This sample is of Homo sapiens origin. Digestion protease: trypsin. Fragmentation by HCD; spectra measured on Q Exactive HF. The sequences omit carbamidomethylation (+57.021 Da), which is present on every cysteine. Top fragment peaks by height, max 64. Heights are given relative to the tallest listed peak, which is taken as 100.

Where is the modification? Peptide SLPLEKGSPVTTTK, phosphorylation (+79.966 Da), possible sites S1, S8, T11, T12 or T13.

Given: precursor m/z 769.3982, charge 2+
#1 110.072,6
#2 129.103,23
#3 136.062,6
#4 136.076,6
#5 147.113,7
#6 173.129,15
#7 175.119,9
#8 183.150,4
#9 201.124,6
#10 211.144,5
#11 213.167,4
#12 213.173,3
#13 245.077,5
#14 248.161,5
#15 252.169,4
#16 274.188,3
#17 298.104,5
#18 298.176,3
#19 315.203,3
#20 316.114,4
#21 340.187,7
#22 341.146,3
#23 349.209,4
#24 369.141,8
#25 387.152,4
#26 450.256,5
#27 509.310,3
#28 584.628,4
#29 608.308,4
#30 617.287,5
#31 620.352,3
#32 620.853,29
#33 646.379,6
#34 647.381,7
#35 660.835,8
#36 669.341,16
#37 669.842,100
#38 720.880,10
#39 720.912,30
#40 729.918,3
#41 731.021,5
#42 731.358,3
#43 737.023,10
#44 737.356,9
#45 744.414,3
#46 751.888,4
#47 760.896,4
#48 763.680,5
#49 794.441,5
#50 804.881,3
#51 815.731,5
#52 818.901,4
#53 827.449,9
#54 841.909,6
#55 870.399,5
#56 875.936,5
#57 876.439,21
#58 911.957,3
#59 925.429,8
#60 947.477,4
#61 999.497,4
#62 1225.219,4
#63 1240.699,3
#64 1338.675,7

The observation of y4 at 450.256 and y6 at 646.379 is consistent with S8 and inconsistent with T11. A fit to y3 at 349.209, y4 at 450.256 and y6 at 646.379 is obtained with S8 and not with T12. For y2 at 248.161, y4 at 450.256 and y6 at 646.379, S8 gives a match and placement on T13 gives none. The modification is placed on S8, which gives SLPLEKGS[Phospho]PVTTTK.

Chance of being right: 0.99
Identified fragments: y1-H2O (129.103), y12++ (669.341), a2 (173.129), y1 (147.113), y6 (646.379), b2 (201.124), y2 (248.161), y8 (870.399), b8-H3PO4 (794.441), y4 (450.256), y3 (349.209), b3 (298.176), y12-H3PO4++ (620.352)